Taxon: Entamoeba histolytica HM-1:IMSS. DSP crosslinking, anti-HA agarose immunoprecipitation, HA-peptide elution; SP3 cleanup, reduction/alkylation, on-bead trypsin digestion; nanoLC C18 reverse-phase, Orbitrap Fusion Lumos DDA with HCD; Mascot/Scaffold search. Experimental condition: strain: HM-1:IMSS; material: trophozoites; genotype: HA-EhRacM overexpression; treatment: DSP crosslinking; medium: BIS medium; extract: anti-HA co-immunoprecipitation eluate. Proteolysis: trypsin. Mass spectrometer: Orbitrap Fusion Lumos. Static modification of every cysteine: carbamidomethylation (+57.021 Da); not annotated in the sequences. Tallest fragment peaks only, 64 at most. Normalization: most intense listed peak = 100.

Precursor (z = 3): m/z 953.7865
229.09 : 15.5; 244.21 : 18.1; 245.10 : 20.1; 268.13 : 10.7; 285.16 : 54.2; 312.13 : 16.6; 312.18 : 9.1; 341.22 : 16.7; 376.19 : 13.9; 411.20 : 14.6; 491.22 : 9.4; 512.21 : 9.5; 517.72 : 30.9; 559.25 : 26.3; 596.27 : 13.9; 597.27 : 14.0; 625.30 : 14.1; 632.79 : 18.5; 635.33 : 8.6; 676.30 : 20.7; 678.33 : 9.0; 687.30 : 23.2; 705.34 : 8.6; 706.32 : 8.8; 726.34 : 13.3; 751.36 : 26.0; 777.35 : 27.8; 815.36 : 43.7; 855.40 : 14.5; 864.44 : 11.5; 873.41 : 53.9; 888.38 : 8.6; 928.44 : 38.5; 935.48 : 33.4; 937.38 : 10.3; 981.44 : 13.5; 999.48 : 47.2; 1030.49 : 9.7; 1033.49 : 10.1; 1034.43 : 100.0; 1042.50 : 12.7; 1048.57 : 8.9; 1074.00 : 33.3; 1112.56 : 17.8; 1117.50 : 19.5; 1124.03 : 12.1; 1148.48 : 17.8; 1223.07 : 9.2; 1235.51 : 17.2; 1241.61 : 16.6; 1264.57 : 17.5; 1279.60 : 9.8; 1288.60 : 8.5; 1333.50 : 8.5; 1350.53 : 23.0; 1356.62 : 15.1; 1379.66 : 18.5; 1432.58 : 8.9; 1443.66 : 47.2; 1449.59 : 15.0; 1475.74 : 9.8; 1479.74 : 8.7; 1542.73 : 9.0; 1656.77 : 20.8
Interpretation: NAVNNTVSGFAQNVSDEIAIQNNM[+15.9949]HR [0.99]
Chemical formula: C117H187N39O43S | Error: +0.4 ppm | Intensity explained: 42% | Backbone bonds with an ion: 14 of 25 | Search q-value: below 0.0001 | Protein's organism: Entamoeba histolytica | Neutral mass: 2858.338 Da
Assignments:
285.16	b3+
999.48	y8+
1443.66	y12+
815.36	y6+
928.44	y7+
935.48	y8-CH4SO+
1074.00	y19++
751.36	y6-CH4SO+
687.30	y5+
1656.77	y14+
1379.66	y12-CH4SO+
1112.56	y9+
1241.61	y10+
1356.62	y11+
597.27	b6-NH3+
596.27	b6-H2O+
864.44	y7-CH4SO+
268.13	b3-NH3+
1279.60	y23-NH3++
1030.49	y18++
312.18	y2+
1542.73	y13+
1048.57	y9-CH4SO+
Looks chimeric with: TGSEHITFPM[+15.9949]FFVDSNPCTGQDNSR (3+), giving y3+ 376.19, y4+ 491.22, b5+ 512.21, b6+ 625.30, y6+ 676.30, b7+ 726.34, y7+ 777.35, b8+ 873.41, y8+ 937.38, y9+ 1034.43, b10+ 1117.50, y10+ 1148.48, y11+ 1235.51, b11+ 1264.57, y12+ 1350.53, y13+ 1449.59